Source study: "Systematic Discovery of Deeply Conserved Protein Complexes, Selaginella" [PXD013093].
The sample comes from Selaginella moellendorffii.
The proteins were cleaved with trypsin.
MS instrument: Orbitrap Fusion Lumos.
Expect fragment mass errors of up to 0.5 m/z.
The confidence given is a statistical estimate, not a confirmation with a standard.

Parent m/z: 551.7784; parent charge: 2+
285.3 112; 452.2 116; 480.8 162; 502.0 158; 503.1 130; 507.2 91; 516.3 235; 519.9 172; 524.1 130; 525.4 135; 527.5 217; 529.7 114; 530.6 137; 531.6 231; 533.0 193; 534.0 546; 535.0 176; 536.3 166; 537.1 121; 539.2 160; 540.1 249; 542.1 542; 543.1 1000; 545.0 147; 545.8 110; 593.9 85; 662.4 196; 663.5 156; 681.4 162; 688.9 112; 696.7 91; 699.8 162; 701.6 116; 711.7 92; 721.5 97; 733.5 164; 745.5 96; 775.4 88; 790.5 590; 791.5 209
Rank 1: AAGLGADDLGSR (prob. 99%)
Elemental formula: C44H75N15O18 | Error: +0.7 ppm | Intensity explained: 29% | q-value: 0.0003 | Measured neutral mass: 1101.542 Da | Residues the ladder does not order: A1-L4, D7-R12
Matched peaks:
ion	m/z
a4	285.3
precursor-H2O 2+	543.1
y6	662.4
y7	733.5
y8	790.5
y8 isotope	791.5